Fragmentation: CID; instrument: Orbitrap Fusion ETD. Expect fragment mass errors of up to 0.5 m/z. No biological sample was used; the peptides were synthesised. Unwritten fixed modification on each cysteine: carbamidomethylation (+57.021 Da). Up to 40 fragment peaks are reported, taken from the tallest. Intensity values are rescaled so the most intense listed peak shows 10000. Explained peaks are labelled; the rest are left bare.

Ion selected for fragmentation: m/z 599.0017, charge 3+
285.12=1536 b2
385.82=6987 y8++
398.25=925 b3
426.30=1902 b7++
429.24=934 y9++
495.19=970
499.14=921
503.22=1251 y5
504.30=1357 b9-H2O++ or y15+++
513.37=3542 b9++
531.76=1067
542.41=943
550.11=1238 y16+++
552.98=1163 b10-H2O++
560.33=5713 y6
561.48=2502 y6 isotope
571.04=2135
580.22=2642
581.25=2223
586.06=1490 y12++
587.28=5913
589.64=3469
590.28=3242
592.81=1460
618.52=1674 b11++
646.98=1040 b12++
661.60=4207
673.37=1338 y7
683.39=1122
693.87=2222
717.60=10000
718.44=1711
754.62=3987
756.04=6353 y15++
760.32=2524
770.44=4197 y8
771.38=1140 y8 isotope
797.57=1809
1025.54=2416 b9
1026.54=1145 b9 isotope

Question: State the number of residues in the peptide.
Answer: The peptide has 17 residues.

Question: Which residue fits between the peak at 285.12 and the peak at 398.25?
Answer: Gap of 113.13 observed, consistent with residue mass 113.08 for leucine or isoleucine (L/I).

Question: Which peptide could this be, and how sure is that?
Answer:
1) FHLKVPESSPIGSAIGR, very high